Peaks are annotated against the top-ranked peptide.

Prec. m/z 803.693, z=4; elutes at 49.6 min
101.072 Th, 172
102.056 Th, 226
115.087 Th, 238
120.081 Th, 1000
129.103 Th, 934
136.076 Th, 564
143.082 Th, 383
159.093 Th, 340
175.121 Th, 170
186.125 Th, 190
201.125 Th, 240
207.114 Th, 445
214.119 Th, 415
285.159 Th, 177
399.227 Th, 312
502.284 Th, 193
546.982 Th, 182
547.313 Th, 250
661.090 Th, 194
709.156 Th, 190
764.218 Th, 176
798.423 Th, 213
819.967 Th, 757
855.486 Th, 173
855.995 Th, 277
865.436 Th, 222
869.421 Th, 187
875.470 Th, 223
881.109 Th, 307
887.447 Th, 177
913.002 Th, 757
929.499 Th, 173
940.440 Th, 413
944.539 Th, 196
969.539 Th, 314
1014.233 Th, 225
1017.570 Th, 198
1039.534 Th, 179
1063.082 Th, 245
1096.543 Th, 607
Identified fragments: {"101.072": "imm(Q)", "102.056": "imm(E)", "159.093": "imm(W)", "175.121": "y1", "214.119": "AAA internal", "546.982": "y15^3", "547.313": "y15^3 13C", "819.967": "y15^2", "855.486": "y16^2", "855.995": "y16^2 13C", "875.470": "b9", "913.002": "y17^2", "929.499": "y26^3", "969.539": "y18^2", "1017.570": "b11"}
Shortlist:
1. ATGPVIAQHAAAWLDAPEALAAVRSELDVLR: low, 60%
2. other: low, 40%
Measured neutral mass: 3210.743 Da

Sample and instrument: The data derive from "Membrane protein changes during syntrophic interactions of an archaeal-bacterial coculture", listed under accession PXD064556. Species listed for the study: Nitratidesulfovibrio vulgaris str. Hildenborough and Methanococcus maripaludis S2. The sample: material: whole cells; medium: CCMA medium, anaerobic, 37 °C; time: stationary phase. The digestion used trypsin. Instrument: Orbitrap Exploris 480; fragmentation: HCD.